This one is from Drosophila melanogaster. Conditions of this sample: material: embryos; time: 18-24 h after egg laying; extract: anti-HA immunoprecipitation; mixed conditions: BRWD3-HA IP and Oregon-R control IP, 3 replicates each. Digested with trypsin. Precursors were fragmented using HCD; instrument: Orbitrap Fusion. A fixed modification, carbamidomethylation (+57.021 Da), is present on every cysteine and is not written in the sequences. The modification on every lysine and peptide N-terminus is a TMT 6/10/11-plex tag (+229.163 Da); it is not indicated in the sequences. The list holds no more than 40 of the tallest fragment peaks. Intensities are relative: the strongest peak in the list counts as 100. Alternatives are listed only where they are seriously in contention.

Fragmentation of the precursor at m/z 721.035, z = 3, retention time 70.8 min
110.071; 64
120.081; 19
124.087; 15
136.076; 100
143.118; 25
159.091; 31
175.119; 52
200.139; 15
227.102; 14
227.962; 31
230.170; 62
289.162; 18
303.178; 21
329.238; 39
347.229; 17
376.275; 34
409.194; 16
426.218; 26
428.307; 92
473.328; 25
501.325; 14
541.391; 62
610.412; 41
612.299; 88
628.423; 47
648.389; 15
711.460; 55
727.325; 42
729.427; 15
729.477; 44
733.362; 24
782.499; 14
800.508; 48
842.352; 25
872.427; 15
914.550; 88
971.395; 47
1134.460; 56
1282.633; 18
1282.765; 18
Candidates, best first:
  VVISTANLYEDDWHNR, probability 99%
Mods: only the fixed ones
Elemental formula: C93[13C]4H146N25[15N]O30
Explained intensity: 75%
Backbone bonds with an ion: 14 of 15
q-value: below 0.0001
Source protein: Tyrosyl-DNA phosphodiesterase 1 (Tdp1, Q9VQM4)
Observed mass: 2160.083 Da
Annotation:
  110.071 H immonium
  136.076 Y immonium
  159.091 W immonium
  175.119 y1
  230.170 tag ion
  289.162 y2
  329.238 b1
  409.194 y3-NH3
  426.218 y3
  428.307 b2
  541.391 b3
  610.412 b4-H2O
  612.299 y4
  628.423 b4
  711.460 b5-H2O
  727.325 y5
  782.499 b6-H2O
  800.508 b6
  842.352 y6
  914.550 b7
  971.395 y7
  1134.460 y8